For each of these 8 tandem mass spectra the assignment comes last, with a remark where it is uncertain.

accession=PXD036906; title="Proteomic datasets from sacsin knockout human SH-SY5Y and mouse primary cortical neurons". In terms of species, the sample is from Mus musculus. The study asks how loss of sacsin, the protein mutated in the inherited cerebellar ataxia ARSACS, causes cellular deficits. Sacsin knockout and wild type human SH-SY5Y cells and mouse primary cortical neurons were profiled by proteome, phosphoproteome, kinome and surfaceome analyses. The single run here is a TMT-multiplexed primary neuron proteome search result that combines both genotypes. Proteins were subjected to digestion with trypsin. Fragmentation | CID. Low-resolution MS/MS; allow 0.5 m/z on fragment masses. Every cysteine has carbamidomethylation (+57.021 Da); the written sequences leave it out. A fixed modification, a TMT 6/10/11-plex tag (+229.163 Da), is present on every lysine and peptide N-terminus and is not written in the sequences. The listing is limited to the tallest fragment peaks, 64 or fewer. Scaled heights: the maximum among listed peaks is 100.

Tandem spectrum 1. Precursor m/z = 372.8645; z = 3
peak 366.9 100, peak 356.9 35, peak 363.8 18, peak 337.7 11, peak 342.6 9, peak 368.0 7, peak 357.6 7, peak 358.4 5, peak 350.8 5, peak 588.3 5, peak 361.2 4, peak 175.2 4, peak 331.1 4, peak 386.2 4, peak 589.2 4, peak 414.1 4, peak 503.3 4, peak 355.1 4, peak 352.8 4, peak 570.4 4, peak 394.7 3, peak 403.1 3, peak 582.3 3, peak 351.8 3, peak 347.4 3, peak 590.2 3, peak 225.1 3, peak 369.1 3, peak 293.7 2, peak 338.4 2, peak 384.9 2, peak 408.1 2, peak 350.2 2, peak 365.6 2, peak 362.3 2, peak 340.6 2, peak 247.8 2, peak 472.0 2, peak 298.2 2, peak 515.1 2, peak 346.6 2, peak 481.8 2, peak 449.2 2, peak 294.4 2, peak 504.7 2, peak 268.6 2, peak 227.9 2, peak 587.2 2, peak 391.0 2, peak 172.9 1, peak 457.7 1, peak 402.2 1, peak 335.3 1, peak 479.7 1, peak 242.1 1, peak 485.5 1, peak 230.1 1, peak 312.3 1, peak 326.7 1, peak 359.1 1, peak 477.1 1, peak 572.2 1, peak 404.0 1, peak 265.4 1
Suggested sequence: unassigned

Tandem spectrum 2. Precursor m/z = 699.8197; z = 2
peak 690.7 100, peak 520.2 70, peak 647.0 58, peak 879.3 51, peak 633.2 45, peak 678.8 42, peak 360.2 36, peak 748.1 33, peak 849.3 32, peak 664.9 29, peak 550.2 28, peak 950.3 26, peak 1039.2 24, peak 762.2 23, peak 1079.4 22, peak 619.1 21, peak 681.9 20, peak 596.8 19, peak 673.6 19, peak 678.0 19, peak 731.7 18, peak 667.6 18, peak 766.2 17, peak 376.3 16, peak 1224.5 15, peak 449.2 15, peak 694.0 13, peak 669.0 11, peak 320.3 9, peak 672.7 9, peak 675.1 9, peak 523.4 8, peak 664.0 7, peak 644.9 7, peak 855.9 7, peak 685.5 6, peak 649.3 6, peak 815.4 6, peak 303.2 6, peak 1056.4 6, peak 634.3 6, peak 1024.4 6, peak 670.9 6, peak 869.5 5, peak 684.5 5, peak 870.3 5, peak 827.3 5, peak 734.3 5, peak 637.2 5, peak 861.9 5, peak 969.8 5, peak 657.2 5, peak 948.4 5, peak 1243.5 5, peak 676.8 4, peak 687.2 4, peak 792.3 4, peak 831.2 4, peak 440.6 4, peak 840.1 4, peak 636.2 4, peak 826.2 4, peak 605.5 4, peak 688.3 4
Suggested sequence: no peptide assigned

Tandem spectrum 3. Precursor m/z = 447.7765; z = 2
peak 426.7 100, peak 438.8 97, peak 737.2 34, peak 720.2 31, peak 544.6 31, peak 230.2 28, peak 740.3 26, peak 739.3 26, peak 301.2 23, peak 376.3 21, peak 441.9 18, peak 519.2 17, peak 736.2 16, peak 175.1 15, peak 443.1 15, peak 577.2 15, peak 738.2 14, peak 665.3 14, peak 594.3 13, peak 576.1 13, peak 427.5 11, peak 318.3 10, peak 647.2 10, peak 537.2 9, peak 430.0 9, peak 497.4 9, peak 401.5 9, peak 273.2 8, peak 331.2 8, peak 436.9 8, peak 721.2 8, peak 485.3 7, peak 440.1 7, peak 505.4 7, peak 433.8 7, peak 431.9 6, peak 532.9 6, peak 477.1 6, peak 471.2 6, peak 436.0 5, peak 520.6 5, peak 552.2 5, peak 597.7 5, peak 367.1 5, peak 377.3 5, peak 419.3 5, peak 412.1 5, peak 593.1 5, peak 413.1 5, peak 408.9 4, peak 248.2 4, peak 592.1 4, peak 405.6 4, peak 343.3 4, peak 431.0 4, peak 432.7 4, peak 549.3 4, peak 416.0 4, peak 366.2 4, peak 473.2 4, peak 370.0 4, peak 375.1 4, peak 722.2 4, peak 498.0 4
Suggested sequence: no peptide assigned

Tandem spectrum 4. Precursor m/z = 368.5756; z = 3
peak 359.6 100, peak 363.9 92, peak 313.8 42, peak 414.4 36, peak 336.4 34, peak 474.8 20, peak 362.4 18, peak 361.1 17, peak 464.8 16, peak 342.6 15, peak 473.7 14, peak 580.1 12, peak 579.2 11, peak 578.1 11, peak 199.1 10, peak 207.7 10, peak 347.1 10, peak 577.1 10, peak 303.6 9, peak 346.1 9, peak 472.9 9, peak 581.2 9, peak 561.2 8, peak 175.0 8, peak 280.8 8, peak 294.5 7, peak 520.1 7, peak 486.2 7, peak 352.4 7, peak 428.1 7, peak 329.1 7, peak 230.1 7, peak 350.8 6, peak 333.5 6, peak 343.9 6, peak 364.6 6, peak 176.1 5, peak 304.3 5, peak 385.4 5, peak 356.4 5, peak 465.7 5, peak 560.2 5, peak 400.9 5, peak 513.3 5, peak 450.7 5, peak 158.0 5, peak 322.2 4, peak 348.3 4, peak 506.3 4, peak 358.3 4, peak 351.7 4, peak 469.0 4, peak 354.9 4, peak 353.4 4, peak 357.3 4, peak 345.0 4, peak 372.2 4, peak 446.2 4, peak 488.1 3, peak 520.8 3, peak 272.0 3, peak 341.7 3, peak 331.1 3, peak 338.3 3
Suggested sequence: none found

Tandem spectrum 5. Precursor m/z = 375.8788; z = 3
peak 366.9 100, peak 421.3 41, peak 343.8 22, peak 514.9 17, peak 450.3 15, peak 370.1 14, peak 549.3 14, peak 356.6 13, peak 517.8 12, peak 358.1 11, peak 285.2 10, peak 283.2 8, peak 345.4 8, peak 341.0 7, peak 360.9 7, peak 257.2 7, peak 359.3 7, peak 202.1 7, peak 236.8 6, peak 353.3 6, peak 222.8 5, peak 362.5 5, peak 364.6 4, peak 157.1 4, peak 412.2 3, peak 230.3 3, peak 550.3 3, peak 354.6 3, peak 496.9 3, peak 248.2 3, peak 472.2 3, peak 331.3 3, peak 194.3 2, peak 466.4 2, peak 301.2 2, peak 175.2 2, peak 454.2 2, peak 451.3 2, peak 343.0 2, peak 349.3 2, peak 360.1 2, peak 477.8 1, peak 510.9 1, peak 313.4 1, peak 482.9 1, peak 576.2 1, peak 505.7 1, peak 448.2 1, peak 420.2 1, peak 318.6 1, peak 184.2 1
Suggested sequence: not identified

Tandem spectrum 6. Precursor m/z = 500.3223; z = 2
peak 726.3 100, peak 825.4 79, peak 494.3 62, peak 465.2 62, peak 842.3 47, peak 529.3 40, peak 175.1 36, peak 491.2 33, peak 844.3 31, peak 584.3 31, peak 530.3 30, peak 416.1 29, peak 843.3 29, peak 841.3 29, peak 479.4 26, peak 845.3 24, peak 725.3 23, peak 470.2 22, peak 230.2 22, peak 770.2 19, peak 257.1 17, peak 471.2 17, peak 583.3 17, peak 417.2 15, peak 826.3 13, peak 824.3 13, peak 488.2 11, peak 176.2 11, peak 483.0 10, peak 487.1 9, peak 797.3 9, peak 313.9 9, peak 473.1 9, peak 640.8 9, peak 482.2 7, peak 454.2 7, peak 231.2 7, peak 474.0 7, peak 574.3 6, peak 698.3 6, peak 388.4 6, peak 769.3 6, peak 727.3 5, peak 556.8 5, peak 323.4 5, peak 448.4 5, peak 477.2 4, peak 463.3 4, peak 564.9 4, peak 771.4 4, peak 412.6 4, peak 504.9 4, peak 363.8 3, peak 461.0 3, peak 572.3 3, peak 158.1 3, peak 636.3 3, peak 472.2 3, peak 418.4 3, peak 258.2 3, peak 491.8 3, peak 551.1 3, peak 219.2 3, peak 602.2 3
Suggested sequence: no confident match

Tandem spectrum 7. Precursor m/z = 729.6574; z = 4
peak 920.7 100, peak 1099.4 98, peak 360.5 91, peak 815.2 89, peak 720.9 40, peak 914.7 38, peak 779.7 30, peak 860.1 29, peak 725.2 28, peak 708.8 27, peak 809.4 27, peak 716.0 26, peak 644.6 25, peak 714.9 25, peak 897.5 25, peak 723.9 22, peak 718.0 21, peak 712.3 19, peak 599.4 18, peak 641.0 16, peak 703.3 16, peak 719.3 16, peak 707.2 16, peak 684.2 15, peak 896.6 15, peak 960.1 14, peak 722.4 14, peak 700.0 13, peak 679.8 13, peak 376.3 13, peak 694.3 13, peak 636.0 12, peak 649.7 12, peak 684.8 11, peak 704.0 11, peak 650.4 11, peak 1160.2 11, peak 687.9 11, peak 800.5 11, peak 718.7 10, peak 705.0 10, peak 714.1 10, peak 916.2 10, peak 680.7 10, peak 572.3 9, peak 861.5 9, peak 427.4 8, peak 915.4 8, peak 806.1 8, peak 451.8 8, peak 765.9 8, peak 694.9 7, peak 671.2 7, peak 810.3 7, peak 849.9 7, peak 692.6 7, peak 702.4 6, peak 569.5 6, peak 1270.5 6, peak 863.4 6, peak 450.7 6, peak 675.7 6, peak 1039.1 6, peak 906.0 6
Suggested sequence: unidentified

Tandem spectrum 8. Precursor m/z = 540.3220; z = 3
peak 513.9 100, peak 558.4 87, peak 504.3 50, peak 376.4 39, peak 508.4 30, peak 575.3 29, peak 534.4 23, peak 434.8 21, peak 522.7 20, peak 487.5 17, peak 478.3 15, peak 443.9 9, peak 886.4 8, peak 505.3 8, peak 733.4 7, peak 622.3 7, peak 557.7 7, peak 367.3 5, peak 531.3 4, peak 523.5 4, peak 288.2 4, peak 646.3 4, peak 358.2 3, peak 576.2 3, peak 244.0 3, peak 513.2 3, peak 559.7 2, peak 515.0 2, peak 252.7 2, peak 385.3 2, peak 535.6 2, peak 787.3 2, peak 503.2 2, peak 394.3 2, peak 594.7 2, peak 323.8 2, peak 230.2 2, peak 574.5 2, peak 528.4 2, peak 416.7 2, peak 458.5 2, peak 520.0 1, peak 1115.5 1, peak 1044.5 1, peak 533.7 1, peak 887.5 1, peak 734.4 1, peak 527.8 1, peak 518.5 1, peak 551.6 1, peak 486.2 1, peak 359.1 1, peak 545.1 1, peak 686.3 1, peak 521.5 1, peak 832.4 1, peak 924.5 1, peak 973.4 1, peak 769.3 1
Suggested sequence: SQQLTVSAAQK (high, 90%)
Explained peaks: 376.4 is y1 | 504.3 is y2 | 252.7 is y2²⁺ | 575.3 is y3 | 288.2 is y3²⁺ | 646.3 is y4 | 733.4 is y5 | 367.3 is y5²⁺ | 886.4 is b6 | 443.9 is b6²⁺ | 487.5 is b7²⁺ | 1044.5 is b8 | 522.7 is b8²⁺ | 558.4 is b9²⁺ | 622.3 is b10²⁺ | 385.3 is b5-H2O²⁺ | 434.8 is b6-H2O²⁺ | 478.3 is b7-H2O²⁺ | 513.9 is b8-H2O²⁺ | 534.4 is p-H2O³⁺ | 505.3 is y2 13C | 576.2 is y3 13C | 734.4 is y5 13C | 887.5 is b6 13C